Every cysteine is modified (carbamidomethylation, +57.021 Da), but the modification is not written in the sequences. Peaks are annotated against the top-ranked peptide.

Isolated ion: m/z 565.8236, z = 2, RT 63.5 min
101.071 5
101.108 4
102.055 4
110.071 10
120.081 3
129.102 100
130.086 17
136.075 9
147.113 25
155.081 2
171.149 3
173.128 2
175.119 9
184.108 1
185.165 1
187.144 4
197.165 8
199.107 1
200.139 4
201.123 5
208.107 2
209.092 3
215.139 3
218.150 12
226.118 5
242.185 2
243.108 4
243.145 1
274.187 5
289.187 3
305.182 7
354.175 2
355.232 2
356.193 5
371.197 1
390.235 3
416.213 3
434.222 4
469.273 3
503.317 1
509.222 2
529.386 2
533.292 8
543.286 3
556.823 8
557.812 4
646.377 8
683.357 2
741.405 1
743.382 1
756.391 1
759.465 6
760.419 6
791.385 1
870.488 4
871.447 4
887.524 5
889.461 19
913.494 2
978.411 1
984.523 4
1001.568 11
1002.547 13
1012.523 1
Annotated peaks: Q immonium at 101.071, a1 at 101.108, E immonium at 102.055, y1-18 at 129.102, y1-17 at 130.086, y1 at 147.113, y2-18 at 200.139, y2-17 at 201.123, y2 at 218.150, b2-18 at 226.118, y3 at 305.182, b3-18 at 354.175, internal QLI at 355.232, y4-18 at 416.213, y4 at 434.222, y5 at 533.292, prec-18(2+) at 556.823, y6 at 646.377, y7 at 759.465, y8-17 at 870.488, y8 at 887.524, b8 at 913.494, b9 at 984.523, y9 at 1002.547
Proposed sequence: KN(deam)QLIVESAK (confidence 0.65) / KNQ(deam)LIVESAK (confidence 0.30)
The doubt is over which residue is modified.
Source protein: Dynein axonemal heavy chain 3 (DNAH3, Q8TD57); Protein's organism: Homo sapiens; Observed mass: 1129.633 Da

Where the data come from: Sample: Homo sapiens. Conditions of this sample: material: ejaculated spermatozoa. Peptides were generated by digestion with trypsin. Fragmentation type: HCD.